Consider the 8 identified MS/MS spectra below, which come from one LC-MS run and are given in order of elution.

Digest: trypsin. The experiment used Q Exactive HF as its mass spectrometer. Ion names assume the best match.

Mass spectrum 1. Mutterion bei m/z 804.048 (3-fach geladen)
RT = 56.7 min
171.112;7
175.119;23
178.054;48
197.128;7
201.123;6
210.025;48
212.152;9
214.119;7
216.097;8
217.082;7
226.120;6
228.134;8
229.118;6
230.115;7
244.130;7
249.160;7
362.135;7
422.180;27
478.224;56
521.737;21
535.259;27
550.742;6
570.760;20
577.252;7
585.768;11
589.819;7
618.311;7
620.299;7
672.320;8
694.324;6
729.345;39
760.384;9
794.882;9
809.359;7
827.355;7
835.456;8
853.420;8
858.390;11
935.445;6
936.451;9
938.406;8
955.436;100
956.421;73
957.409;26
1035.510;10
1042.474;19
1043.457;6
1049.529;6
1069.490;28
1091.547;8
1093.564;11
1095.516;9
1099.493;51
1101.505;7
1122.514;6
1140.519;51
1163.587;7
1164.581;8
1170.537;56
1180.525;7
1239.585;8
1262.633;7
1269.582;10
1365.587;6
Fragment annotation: 175.119 = y1+ | 422.180 = y3+ | 535.259 = y4+ | 672.320 = y5+ | 729.345 = y6+ | 858.390 = y7+ | 955.436 = y8+ | 478.224 = y8++ | 1042.474 = y9+ | 521.737 = y9++ | 1099.493 = y10+ | 1170.537 = y11+ | 585.768 = y11++ | 1269.582 = y12+ | 217.082 = b2+ | 827.355 = b7+ | 1069.490 = b9+ | 1140.519 = b10+ | 570.760 = b10++ | 1239.585 = b11+ | 620.299 = b11++ | 577.252 = y11-NH3++ | 362.135 = b3-H2O+ | 809.359 = b7-H2O+ | 938.406 = b8-H2O+ | 1122.514 = b10-H2O+ | 171.112 = AV internal | 201.123 = IS internal | 216.097 = AGS internal | 228.134 = VAG internal | 244.130 = DK internal
Top hit: DTYGDKFEIAVAGSPEGHISC[Carbamidomethyl]R as its M+1 isotope
Certainty: near certain
Next best: none
Modifications: carbamidomethylation on C21 | Molecular formula: C103H157N29O36S | Explained intensity: 61% | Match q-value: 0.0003

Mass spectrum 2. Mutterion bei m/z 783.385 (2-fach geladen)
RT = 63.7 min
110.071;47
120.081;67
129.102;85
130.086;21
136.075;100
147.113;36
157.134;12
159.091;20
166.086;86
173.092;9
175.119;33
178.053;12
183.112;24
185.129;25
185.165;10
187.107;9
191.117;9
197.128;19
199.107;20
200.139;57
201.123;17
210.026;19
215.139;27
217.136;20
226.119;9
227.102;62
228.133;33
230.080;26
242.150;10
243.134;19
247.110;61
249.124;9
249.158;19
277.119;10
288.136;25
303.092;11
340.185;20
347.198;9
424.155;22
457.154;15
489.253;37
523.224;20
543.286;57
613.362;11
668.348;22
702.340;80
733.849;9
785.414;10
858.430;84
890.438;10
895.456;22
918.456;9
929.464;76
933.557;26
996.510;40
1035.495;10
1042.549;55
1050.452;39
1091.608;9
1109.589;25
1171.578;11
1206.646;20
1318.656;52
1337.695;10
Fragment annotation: 175.119 = y1+ | 347.198 = y3+ | 702.340 = y6+ | 858.430 = y8+ | 929.464 = y9+ | 1042.549 = y10+ | 1171.578 = y11+ | 1318.656 = y12+ | 247.110 = b2+ | 523.224 = b4+ | 183.112 = b2-CH4SO+ | 228.133 = AGV internal | 242.150 = IAG internal | 424.155 = M[Oxidation]FE internal | 120.081 = imm. F
Top hit: VM[Oxidation]FEIAGVPEETAR as its M+1 isotope
Certainty: near certain
Next best: none
Modifications: oxidation on M2 | Molecular formula: C68H109N17O23S | Explained intensity: 34% | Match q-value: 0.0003

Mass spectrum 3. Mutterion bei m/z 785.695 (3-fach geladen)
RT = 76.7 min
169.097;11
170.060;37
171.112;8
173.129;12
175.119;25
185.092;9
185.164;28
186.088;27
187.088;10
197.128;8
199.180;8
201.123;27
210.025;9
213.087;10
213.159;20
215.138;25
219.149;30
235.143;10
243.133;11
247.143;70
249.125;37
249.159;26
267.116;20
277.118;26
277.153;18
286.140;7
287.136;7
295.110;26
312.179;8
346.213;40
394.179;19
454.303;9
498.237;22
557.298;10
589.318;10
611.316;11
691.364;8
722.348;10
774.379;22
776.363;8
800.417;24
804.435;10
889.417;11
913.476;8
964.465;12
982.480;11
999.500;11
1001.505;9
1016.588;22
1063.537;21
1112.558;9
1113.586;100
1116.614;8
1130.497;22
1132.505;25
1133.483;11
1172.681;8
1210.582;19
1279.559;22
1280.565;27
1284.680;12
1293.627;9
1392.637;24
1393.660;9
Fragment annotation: 175.119 = y1+ | 312.179 = y2+ | 498.237 = y4+ | 611.316 = y5+ | 774.379 = y6+ | 889.417 = y7+ | 1132.505 = y9+ | 1279.559 = y10+ | 1392.637 = y11+ | 277.118 = b2+ | 249.125 = a2+ | 1280.565 = y10+ 13C
Top hit: FEDPDGSTIIFDQDYLGEHR as its M+1 isotope
Certainty: near certain
Next best: none
Modifications: none | Molecular formula: C104H148N26O37 | Explained intensity: 22% | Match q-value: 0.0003

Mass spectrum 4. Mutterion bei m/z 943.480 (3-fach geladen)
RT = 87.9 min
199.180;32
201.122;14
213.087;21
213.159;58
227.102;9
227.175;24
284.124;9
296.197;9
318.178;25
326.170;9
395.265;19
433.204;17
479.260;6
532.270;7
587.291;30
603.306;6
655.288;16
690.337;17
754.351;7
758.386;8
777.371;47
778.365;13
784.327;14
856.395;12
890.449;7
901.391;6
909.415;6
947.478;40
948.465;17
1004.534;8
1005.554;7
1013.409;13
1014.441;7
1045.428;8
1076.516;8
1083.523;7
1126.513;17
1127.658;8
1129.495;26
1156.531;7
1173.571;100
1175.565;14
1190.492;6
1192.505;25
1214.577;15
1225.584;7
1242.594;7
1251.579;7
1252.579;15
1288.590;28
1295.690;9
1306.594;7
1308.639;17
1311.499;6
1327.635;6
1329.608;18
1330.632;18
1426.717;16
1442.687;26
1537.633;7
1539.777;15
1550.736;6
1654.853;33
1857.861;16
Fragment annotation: 318.178 = y3+ | 433.204 = y4+ | 532.270 = y5+ | 603.306 = y6+ | 690.337 = y7+ | 777.371 = y8+ | 890.449 = y9+ | 947.478 = y10+ | 1076.516 = y11+ | 1173.571 = y12+ | 587.291 = y12++ | 1288.590 = y13+ | 1857.861 = y18+ | 1251.579 = y24++ | 213.159 = b2+ | 1295.690 = b12+ | 1426.717 = b13+ | 1654.853 = b15+ | 1156.531 = y12-NH3+ | 1242.594 = y24-H2O++ | 395.265 = b4-H2O+ | 201.122 = LS internal | 213.087 = DP internal | 227.102 = PE internal | 284.124 = PEG internal | 326.170 = PVE internal
Top hit: LVLSLGYSHPVEMIDPEGLSSAVDGNK as its M+1 isotope
Certainty: near certain
Next best: none
Modifications: none | Molecular formula: C124H199N31O42S | Explained intensity: 54% | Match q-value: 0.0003

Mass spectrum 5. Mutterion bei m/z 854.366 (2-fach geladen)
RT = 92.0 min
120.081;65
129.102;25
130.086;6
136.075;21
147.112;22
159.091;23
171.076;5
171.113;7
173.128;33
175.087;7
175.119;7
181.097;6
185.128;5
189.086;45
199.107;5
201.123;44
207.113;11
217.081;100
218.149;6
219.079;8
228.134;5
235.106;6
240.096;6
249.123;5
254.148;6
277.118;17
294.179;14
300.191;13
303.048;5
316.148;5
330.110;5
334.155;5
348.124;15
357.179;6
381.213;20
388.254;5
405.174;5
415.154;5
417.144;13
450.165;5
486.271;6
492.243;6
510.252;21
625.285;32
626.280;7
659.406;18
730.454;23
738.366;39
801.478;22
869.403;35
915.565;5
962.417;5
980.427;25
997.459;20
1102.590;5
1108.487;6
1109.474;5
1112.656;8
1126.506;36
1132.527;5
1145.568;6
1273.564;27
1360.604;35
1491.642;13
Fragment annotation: 147.112 = y1+ | 294.179 = y2+ | 381.213 = y3+ | 510.252 = y4+ | 625.285 = y5+ | 738.366 = y6+ | 869.403 = y7+ | 997.459 = y8+ | 1126.506 = y9+ | 1273.564 = y10+ | 1360.604 = y11+ | 1491.642 = y12+ | 217.081 = b2+ | 348.124 = b3+ | 129.102 = y1-H2O+ | 130.086 = y1-NH3+ | 492.243 = y4-H2O+ | 980.427 = y8-NH3+ | 1108.487 = y9-H2O+ | 1109.474 = y9-NH3+ | 330.110 = b3-H2O+ | 417.144 = b4-H2O+ | 189.086 = a2+ | 207.113 = SF-CO internal | 219.079 = MS internal | 235.106 = SF internal | 249.123 = FE-CO internal | 277.118 = FE internal | 405.174 = FEQ internal | 120.081 = imm. F
Top hit: SEMSFEQMLDESFK
Certainty: near certain
Next best: none
Modifications: none | Molecular formula: C73H110N16O27S2 | Explained intensity: 66% | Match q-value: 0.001 | Cleavage: one end was not made by the enzyme

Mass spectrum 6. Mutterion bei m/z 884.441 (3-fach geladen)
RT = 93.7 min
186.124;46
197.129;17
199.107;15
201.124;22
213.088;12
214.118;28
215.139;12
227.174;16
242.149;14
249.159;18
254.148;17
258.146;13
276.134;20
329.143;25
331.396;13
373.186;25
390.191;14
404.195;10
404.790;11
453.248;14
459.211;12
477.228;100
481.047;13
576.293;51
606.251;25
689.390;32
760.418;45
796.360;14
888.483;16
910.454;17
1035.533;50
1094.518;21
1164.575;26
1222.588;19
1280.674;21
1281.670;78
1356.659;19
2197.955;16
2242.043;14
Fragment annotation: 390.191 = y3+ | 477.228 = y4+ | 576.293 = y5+ | 689.390 = y6+ | 760.418 = y7+ | 888.483 = y8+ | 1035.533 = y9+ | 1164.575 = y10+ | 214.118 = b2+ | 329.143 = b3+ | 606.251 = b5+ | 258.146 = y2-H2O+ | 459.211 = y4-H2O+ | 186.124 = a2+ | 197.129 = PV internal | 201.124 = SI internal | 242.149 = QI internal | 276.134 = FQ internal
Top hit: NVDYNPVAGQIDSIEFQALVSNEK as its M+1 isotope
Certainty: very likely
Next best: none
Modifications: none | Molecular formula: C116H180N30O41 | Explained intensity: 59% | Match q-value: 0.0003

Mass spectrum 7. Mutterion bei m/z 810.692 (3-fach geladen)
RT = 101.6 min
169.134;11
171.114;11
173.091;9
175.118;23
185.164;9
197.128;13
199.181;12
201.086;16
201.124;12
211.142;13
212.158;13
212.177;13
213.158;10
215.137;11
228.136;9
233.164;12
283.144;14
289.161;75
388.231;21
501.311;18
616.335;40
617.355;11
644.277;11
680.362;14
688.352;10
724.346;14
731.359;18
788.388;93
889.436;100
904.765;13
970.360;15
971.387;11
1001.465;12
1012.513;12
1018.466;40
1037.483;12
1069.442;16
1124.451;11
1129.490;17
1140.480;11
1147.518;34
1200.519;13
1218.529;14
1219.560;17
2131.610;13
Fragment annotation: 175.118 = y1+ | 289.161 = y3+ | 388.231 = y4+ | 501.311 = y5+ | 616.335 = y6+ | 731.359 = y7+ | 788.388 = y8+ | 889.436 = y9+ | 1018.466 = y10+ | 1147.518 = y11+ | 970.360 = b8+ | 1069.442 = b9+ | 1140.480 = b10+ | 1001.465 = y10-NH3+ | 1129.490 = y11-H2O+ | 283.144 = a2+ | 171.114 = VA internal | 173.091 = AE-CO internal | 185.164 = LV-CO internal | 201.086 = AE internal | 213.158 = LV internal
Top hit: YFDGPC[Carbamidomethyl]MVVAAAEETGDDLVGGR as its M+1 isotope
Certainty: near certain
Next best: none
Modifications: carbamidomethylation on C6 | Molecular formula: C103H157N27O37S2 | Explained intensity: 67% | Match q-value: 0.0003

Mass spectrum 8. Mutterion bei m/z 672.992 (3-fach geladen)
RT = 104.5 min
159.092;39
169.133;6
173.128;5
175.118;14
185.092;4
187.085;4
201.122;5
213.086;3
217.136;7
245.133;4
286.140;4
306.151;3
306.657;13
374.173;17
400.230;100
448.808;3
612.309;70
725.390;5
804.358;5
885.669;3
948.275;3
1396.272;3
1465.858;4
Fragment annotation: 175.118 = y1+ | 400.230 = y3+ | 612.309 = y5+ | 306.657 = y5++ | 725.390 = y6+ | 245.133 = b2+ | 374.173 = b3+ | 804.358 = b7+ | 217.136 = a2+ | 185.092 = PD-CO internal | 213.086 = PD internal | 286.140 = DAV internal | 159.092 = imm. W
Top hit: IMELMDAVDSWIPDPQR as its M+1 isotope
Certainty: very likely
Next best: none
Modifications: none | Molecular formula: C88H138N22O28S2 | Explained intensity: 88% | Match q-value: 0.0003